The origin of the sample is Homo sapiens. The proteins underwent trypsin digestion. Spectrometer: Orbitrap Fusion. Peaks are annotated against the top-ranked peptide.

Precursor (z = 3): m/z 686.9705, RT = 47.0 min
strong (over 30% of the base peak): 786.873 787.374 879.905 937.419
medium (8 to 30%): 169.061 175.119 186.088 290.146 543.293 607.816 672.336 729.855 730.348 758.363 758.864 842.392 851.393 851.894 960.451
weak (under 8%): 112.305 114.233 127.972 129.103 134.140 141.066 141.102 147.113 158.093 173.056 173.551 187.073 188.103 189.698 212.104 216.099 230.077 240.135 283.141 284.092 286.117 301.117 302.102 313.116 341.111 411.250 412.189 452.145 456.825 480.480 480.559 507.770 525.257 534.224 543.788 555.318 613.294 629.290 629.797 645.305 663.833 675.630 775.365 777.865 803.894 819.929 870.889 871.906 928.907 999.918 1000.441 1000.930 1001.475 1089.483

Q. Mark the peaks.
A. 175.119 = y1+ | 507.770 = y9++ | 543.293 = y10++ | 607.816 = y11++ | 672.336 = y12++ | 729.855 = y13++ | 758.363 = y14++ | 786.873 = y15++ | 851.393 = y16++ | 879.905 = y17++ | 937.419 = y18++ | 186.088 = b2+ | 301.117 = b3+ | 411.250 = y3-NH3+ | 777.865 = y15-H2O++ | 842.392 = y16-H2O++ | 928.907 = y18-NH3++ | 169.061 = b2-NH3+ | 284.092 = b3-NH3+ | 341.111 = b4-NH3+ | 158.093 = a2+ | 173.056 = internal DG | 187.073 = internal GE | 230.077 = internal ND | 302.102 = internal DGE | 758.864 = y14++ M+1 | 787.374 = y15++ M+1 | 851.894 = y16++ M+1

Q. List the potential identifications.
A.
- ANDGEGGDEEAGTEEAVPRR | 0.99

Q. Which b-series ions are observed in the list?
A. b2 and b3.

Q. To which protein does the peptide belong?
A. Cdc42 effector protein 4 (CDC42EP4, Q9H3Q1), residues 147 to 166.